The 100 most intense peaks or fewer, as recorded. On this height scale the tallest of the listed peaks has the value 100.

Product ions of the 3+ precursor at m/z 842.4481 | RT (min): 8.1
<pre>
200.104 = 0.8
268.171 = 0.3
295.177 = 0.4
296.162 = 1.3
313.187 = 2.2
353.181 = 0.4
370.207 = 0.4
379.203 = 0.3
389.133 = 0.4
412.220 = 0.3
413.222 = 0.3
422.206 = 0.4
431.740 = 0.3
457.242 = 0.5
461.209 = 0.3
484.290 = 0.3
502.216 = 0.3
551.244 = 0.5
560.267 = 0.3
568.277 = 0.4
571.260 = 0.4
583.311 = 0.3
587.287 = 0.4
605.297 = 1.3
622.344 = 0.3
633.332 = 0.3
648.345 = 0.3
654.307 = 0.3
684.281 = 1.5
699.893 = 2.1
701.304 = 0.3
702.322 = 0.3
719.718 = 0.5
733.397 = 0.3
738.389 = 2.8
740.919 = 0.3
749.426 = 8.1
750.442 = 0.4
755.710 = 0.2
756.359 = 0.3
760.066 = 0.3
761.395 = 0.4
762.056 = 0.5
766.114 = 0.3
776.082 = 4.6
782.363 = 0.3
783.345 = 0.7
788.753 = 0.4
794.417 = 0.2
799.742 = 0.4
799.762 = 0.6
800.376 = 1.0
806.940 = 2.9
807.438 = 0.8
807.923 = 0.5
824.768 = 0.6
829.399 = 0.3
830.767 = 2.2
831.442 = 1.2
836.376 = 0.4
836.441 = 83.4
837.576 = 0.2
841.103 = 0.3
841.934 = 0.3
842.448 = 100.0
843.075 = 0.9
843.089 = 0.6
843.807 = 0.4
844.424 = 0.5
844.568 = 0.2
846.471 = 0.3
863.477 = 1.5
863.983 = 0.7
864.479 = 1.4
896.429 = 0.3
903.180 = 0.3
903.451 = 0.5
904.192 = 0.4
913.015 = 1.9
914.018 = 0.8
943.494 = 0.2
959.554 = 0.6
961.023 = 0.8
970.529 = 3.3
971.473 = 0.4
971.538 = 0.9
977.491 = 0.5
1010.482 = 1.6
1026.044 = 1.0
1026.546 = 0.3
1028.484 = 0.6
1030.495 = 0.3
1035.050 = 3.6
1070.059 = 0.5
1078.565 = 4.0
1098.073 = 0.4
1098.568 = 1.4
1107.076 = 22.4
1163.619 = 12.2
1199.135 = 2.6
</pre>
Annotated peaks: 379.203 [y3]; 605.297 [y5]; 733.397 [y6]; 846.471 [y7]; 959.554 [y8]; 699.893 [y12++]; 749.426 [y13++]; 806.940 [y14++]; 863.477 [y15++]; 913.015 [y16++]; 970.529 [y17++]; 1035.050 [y18++]; 1078.565 [y19++]; 1107.076 [y20++]; 738.389 [y20+++]; 1163.619 [y21++]; 776.082 [y21+++]; 1199.135 [y22++]; 799.762 [y22+++]; 200.104 [b2]; 313.187 [b3]; 370.207 [b4]; 457.242 [b5]; 701.304 [b7]; 800.376 [b8]; 1028.484 [b10]; 961.023 [b18++]; 587.287 [y5-H2O]; 740.919 [y13-NH3++]; 1026.044 [y18-H2O++]; 1070.059 [y19-NH3++]; 1098.073 [y20-H2O++]; 1098.568 [y20-NH3++]; 295.177 [b3-H2O]; 296.162 [b3-NH3]; 353.181 [b4-NH3]; 568.277 [b6-H2O]; 684.281 [b7-NH3]; 782.363 [b8-H2O]; 783.345 [b8-NH3]; 896.429 [b9-NH3]; 1010.482 [b10-H2O]; 633.332 [b12-H2O++]; 836.441 [precursor-H2O+++]; 842.448 [precursor+++]; 484.290 [int(IDVR)]; 807.438 [y14++ isotope]; 863.983 [y15++ isotope]; 864.479 [y15++ 2nd isotope]; 1026.546 [y18-H2O++ isotope]
Peptide candidates:
* QAIGSEDVIDVRPADLLKPEMTK	99%
Modifications: none
Matched intensity: 93%
Bond coverage: 16 of 22
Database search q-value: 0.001
Source protein: Pyruvate carboxylase subunit B (EDF85_4926, A0A9X8EDC4)
Organism: Pseudomonas putida
Neutral mass: 2524.322 Da

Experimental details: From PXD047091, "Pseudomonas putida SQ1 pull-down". The origin of the sample is Pseudomonas putida. The sample: strain: SQ1; material: cell lysate; medium: sulfoquinovose; extract: streptavidin pull-down, on-bead digest. Enzyme used for proteolysis: trypsin. The peptides were measured on Bruker Daltonics timsTOF series.